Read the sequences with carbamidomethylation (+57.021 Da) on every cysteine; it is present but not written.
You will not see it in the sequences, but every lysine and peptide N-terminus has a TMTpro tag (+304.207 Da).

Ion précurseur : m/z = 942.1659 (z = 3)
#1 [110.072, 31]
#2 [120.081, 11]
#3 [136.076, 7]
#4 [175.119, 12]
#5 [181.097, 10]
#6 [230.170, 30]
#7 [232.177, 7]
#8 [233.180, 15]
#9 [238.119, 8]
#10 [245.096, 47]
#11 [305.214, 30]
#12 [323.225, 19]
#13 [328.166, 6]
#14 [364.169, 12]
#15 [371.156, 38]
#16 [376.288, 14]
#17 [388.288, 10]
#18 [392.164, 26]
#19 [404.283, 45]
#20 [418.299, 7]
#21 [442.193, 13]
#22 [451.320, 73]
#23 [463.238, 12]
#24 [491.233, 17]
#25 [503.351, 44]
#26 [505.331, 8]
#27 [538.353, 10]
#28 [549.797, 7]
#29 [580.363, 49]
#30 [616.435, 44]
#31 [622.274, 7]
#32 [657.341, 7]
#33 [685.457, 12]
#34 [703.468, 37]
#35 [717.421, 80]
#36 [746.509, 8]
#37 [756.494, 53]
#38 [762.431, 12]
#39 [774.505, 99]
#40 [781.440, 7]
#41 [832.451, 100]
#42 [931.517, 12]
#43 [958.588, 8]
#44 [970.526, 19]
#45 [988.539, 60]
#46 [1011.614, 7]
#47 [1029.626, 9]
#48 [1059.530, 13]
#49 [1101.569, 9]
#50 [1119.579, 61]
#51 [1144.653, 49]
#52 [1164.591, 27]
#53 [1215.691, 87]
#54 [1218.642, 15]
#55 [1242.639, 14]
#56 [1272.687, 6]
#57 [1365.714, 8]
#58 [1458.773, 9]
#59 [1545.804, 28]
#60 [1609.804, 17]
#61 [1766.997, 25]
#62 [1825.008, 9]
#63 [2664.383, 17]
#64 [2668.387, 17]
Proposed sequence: VVISAPSADAPM(+15.99)FVMGVN(+0.98)HEK
Match probability: 75%
Alternative assignments: VVISAPSADAP(+15.99)MFVMGVN(+0.98)HEK (confidence 25%)
Source protein: Glyceraldehyde-3-phosphate dehydrogenase (GAPDH, A0A9F2QX93)
Protein positions: 117-137
Protein's organism: Python bivittatus
Observed mass: 2823.476 Da
Peak identities under the best match:
#1 [110.072, 31] immonium H
#2 [120.081, 11] immonium F
#3 [136.076, 7] unknown
#4 [175.119, 12] unknown
#5 [181.097, 10] unknown
#6 [230.170, 30] unknown
#7 [232.177, 7] unknown
#8 [233.180, 15] unknown
#9 [238.119, 8] unknown
#10 [245.096, 47] int PM(+15.99)
#11 [305.214, 30] intact tag
#12 [323.225, 19] unknown
#13 [328.166, 6] unknown
#14 [364.169, 12] unknown
#15 [371.156, 38] int PSAD
#16 [376.288, 14] a1
#17 [388.288, 10] unknown
#18 [392.164, 26] int PM(+15.99)F
#19 [404.283, 45] b1
#20 [418.299, 7] unknown
#21 [442.193, 13] int PSADA
#22 [451.320, 73] y1
#23 [463.238, 12] unknown
#24 [491.233, 17] int PM(+15.99)FV
#25 [503.351, 44] b2
#26 [505.331, 8] unknown
#27 [538.353, 10] unknown
#28 [549.797, 7] unknown
#29 [580.363, 49] y2
#30 [616.435, 44] b3
#31 [622.274, 7] int PM(+15.99)FVM
#32 [657.341, 7] unknown
#33 [685.457, 12] b4-H2O
#34 [703.468, 37] b4
#35 [717.421, 80] y3
#36 [746.509, 8] a5
#37 [756.494, 53] b5-H2O
#38 [762.431, 12] unknown
#39 [774.505, 99] b5
#40 [781.440, 7] unknown
#41 [832.451, 100] y4
#42 [931.517, 12] y5
#43 [958.588, 8] b7
#44 [970.526, 19] y6-H2O
#45 [988.539, 60] y6
#46 [1011.614, 7] b8-H2O
#47 [1029.626, 9] b8
#48 [1059.530, 13] unknown
#49 [1101.569, 9] y7-H2O
#50 [1119.579, 61] y7
#51 [1144.653, 49] b9
#52 [1164.591, 27] unknown
#53 [1215.691, 87] b10
#54 [1218.642, 15] y8
#55 [1242.639, 14] unknown
#56 [1272.687, 6] unknown
#57 [1365.714, 8] y9
#58 [1458.773, 9] unknown
#59 [1545.804, 28] y11-CH4SO
#60 [1609.804, 17] y11
#61 [1766.997, 25] unknown
#62 [1825.008, 9] unknown
#63 [2664.383, 17] unknown
#64 [2668.387, 17] unknown

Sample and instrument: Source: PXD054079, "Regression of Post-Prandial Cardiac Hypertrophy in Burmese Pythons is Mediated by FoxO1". The sample is from Python bivittatus. The sample: material: heart ventricle tissue; mixed: pooled feeding timepoints (TMT multiplex). The digesting enzyme was trypsin. Acquisition instrument: Q Exactive HF-X. Where isotope peaks gave a fragment's charge, it was converted to its singly charged m/z.